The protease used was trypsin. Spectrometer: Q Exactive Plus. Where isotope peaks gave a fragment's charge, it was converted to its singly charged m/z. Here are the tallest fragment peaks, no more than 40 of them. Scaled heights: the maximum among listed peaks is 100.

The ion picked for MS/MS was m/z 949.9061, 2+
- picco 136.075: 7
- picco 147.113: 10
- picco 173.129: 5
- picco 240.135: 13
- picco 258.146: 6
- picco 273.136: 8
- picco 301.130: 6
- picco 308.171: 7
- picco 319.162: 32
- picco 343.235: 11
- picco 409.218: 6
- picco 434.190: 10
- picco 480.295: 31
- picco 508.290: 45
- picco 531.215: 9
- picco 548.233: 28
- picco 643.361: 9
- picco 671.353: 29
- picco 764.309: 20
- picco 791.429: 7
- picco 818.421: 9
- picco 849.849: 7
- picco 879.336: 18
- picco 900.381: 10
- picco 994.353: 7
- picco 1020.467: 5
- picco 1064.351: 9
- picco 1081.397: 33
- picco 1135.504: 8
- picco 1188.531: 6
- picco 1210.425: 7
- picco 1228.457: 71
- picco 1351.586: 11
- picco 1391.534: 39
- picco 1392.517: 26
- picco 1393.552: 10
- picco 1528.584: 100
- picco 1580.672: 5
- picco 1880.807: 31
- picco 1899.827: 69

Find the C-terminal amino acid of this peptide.
K, lysine.

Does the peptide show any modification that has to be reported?
Modifications to report: none.

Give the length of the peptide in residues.
The peptide is 17 residues long.

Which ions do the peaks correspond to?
[(147.113, "y(1)"), (319.162, "y(3)"), (434.190, "y(4)"), (548.233, "y(5)"), (764.309, "y(7)"), (879.336, "y(8)"), (994.353, "y(9)"), (1081.397, "y(10)"), (1228.457, "y(11)"), (1391.534, "y(12)"), (1528.584, "y(13)"), (849.849, "y(15)++"), (900.381, "y(16)++"), (258.146, "b(3)"), (508.290, "b(5)"), (671.353, "b(6)"), (818.421, "b(7)"), (1135.504, "b(10)"), (1351.586, "b(12)"), (1580.672, "b(14)"), (240.135, "b(3)-H2O"), (173.129, "a(2)"), (480.295, "a(5)"), (643.361, "a(6)"), (273.136, "int. HY-CO"), (301.130, "int. HY"), (308.171, "int. GLH"), (409.218, "int. TGLH"), (136.075, "immonium Y"), (1392.517, "y(12) M+1")]

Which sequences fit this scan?
VTGLHYFSDDTDNDGDK - 99%